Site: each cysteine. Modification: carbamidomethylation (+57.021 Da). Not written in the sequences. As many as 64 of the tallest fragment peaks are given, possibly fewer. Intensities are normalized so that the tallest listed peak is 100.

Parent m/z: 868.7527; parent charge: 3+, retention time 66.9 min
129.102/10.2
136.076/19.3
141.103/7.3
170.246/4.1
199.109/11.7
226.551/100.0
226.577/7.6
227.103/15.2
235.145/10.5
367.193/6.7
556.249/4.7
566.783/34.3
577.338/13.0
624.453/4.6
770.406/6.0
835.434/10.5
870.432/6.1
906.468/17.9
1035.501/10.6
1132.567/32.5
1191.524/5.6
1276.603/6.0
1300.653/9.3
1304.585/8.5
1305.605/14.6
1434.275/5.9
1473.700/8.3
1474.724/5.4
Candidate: VKEFYSYCGGLPAPEASGNPLGYK
Reliability: probable, 90%
Calculated monoisotopic mass: 2603.2366 Da; Precursor error: -0.1 ppm; Intensity explained: 53%; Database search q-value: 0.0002
Annotation:
m/z 129.102: y1-H2O
m/z 136.076: imm(Y)
m/z 199.109: int PE-CO
m/z 227.103: int PE
m/z 367.193: y3
m/z 566.783: y11²⁺
m/z 577.338: y5
m/z 835.434: y8
m/z 906.468: y9
m/z 1035.501: y10
m/z 1132.567: y11
m/z 1191.524: b10
m/z 1276.603: a11
m/z 1300.653: y13
m/z 1304.585: b11

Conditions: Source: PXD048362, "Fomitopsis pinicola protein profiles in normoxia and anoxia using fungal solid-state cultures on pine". Material from Fomitopsis pinicola was analysed. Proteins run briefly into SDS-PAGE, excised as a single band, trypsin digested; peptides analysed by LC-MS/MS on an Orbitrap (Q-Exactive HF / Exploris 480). The proteins had been digested by trypsin. Which instrument? Orbitrap Exploris 480.